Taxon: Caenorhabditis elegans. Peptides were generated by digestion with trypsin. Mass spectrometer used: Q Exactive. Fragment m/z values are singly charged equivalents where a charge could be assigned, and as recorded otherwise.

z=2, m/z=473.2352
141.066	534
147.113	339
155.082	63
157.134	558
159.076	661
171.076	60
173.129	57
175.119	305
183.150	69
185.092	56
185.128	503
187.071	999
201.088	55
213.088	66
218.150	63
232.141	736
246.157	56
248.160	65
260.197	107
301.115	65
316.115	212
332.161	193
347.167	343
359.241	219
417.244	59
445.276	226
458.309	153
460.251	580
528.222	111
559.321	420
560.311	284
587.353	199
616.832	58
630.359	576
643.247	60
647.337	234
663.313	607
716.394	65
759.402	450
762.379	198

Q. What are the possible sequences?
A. GEEAVIDGR
Reliability: 0.99
Alternative assignments: none found

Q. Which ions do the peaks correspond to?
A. 159.08 (a2); 175.12 (y1); 187.07 (b2); 201.09 (internal EA); 232.14 (y2); 316.12 (b3); 347.17 (y3); 460.25 (y4); 559.32 (y5); 630.36 (y6); 759.40 (y7)